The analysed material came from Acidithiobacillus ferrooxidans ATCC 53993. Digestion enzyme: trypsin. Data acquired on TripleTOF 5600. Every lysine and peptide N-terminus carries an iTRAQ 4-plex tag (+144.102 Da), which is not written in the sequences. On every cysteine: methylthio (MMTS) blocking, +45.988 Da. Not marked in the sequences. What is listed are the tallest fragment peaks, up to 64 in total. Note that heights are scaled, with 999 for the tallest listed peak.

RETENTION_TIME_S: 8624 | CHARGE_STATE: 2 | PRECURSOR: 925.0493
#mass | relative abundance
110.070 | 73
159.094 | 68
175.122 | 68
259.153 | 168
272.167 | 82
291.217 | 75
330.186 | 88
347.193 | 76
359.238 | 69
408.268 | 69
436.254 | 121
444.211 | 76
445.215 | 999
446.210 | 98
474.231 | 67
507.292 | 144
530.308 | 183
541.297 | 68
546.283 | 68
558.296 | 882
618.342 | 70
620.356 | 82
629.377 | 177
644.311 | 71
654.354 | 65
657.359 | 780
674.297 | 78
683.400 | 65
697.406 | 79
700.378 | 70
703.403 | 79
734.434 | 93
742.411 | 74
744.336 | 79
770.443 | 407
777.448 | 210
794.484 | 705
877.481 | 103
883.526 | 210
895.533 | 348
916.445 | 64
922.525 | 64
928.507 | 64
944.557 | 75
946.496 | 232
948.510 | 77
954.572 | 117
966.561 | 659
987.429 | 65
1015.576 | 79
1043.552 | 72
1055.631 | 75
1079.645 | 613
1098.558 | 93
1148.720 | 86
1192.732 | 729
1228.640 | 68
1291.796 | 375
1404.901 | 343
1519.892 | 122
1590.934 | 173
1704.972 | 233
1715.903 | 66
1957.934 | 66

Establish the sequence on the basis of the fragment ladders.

From precursor m/z 925.0493 and charge 2+, the neutral mass comes to 1848.084 Da.

Take water plus a proton (19.018) as the start and read the y series from the C-terminus:
y1 175.122: +156.104 = R
y3 359.238: +184.116 = a gap that may be A + L/I (this step gives no order)
y 794.484: +435.246 = a gap that may be K(+144.10) + Y (this step gives no order)
y 895.533: +101.049 = T
y 966.561: +71.028 = A
y 1079.645: +113.084 = L/I
y 1192.732: +113.087 = L/I
y 1291.796: +99.064 = V
y 1519.892: +228.096 = a gap that may be D + L/I, or E + V, or M + P, or N + N (this step gives no order)
y 1590.934: +71.042 = A
Interval from the last y ion to the full peptide (MH+): 258.16 = N with the terminal +144.10

b series, reading in from the N-terminus, initial value a proton (1.007):
b1 259.153: +258.146 = N with the terminal +144.10
b2 330.186: +71.033 = A
b3 445.215: +115.029 = D
b4 558.296: +113.081 = L/I
b5 657.359: +99.063 = V
b6 770.443: +113.084 = L/I
b7 883.526: +113.083 = L/I
b8 954.572: +71.046 = A
b9 1055.631: +101.059 = T

These singly charged ions give only part of the sequence: NADLVLLAT<435.246><184.116>R. Mass does not tell L from I, so L stands for either.

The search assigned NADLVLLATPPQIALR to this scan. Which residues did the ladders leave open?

PPQI accounts for the 435.246 gap (calc. 435.248).
AL accounts for the 184.116 gap (calc. 184.121).
The peptide's calculated mass is 1848.095 Da.

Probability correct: 0.99
Annotation: 445.215 (b3) | 558.296 (b4) | 657.359 (b5) | 1192.732 (y11) | 794.484 (y7) | 966.561 (y9) | 1079.645 (y10) | 770.443 (b6) | 1291.796 (y12) | 895.533 (y8) | 1404.901 (y13) | 777.448 (y7-17) | 883.526 (b7) | 1590.934 (y15) | 259.153 (b1) | 507.292 (int. PPQIA) | 1519.892 (y14) | 436.254 (int. PPQI) | 954.572 (b8) | 330.186 (b2) | 1055.631 (b9) | 359.238 (y3) | 175.122 (y1)